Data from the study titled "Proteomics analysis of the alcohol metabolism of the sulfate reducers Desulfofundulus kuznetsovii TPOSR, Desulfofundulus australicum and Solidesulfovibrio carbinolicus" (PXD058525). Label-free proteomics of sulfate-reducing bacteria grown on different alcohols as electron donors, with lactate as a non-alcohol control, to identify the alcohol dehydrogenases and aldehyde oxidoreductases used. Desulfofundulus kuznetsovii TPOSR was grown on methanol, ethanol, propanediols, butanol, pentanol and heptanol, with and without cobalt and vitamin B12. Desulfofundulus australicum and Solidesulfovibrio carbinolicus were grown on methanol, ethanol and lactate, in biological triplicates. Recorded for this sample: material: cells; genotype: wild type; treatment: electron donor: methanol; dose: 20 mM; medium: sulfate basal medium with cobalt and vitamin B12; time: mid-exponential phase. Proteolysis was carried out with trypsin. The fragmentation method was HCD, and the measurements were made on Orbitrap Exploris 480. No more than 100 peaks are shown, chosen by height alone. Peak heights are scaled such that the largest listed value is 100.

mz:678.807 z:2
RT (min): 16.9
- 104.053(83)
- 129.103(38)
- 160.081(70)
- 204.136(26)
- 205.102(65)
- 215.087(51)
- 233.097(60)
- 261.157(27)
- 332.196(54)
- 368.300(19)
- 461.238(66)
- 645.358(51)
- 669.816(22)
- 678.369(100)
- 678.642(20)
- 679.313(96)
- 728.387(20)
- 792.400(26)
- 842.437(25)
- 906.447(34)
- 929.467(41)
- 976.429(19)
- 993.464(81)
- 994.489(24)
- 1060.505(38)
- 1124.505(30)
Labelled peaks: 204.136 (y2 +GK); 261.157 (y3 +G); 332.196 (y4 +A); 461.238 (y5 +E); 645.358 (y7 +AI); 792.400 (y8 +M(ox)); 906.447 (y9 +N); 993.464 (y10 +S); 1124.505 (y11 +M); 233.097 (b2 +MT); 129.103 (y1-H2O); 842.437 (y9-CH4SO); 976.429 (y10-NH3); 215.087 (b2-H2O); 205.102 (a2); 104.053 (Imm-M)
Assignment: MTMSNM(ox)AIEAGGK (prob. 99%)
Mods: oxidation on M6 | Molecular formula: C53H93N15O20S3 | Calculated monoisotopic mass: 1355.5883 Da | Explained intensity: 62% | Cleavages seen: 9 of 12